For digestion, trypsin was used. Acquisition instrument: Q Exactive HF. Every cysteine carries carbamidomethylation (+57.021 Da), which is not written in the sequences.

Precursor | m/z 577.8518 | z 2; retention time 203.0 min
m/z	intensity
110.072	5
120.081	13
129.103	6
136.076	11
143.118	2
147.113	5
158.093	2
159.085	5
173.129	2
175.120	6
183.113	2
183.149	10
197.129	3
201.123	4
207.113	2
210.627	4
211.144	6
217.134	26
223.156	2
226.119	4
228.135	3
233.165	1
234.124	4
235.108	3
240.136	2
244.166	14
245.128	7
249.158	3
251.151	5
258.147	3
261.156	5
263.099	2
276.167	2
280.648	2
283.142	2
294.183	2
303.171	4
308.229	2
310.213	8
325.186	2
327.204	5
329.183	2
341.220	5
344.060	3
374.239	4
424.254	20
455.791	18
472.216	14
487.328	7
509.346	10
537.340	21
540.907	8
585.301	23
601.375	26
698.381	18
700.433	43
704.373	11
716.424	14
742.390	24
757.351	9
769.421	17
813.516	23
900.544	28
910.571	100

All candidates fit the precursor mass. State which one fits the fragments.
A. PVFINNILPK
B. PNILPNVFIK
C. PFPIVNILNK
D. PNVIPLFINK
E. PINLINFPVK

C fits best. Matched b and y ions stand at 3 for A, 2 for B, 10 for C, 4 for D and 3 for E.

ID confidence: 0.99
Ion assignments:
immonium F 120.081
y1-H2O 129.103
y1 147.113
internal PI-CO 183.149
internal PI 211.144
a2 217.134
internal NI 228.135
b2 245.128
y2 261.156
internal PIV 310.213
internal IVN 327.204
internal NIL 341.220
y3 374.239
internal PIVN 424.254
y8++ 455.791
y4 487.328
internal PIVNI 537.340
y5 601.375
y6 700.433
y7 813.516
y8 910.571